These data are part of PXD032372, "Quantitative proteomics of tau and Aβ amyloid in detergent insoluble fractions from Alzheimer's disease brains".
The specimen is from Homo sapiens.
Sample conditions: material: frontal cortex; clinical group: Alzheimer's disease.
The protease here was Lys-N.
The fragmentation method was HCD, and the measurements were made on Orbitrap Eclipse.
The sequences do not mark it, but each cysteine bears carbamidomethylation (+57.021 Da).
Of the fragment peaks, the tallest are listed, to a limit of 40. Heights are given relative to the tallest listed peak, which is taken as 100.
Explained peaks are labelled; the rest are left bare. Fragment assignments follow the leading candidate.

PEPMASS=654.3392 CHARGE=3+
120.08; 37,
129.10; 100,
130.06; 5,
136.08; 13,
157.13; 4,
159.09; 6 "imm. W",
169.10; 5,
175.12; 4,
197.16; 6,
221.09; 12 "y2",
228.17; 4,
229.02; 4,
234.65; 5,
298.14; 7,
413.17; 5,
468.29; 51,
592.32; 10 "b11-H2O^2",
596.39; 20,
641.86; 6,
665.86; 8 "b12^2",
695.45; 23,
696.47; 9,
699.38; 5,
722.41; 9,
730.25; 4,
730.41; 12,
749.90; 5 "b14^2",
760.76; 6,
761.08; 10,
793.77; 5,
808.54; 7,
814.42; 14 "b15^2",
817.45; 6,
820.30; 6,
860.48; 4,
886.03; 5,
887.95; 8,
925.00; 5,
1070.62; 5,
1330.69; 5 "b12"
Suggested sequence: KTAWDGSKLITEPAEIMA
P(correct): 60%
Looks chimeric with: KIAILHENFTTVKPEDAYEDFIVKPPVR/5 at m/z 654.76, with y1 175.12, y4 468.29, y5 596.39, y6 695.45, y7 808.54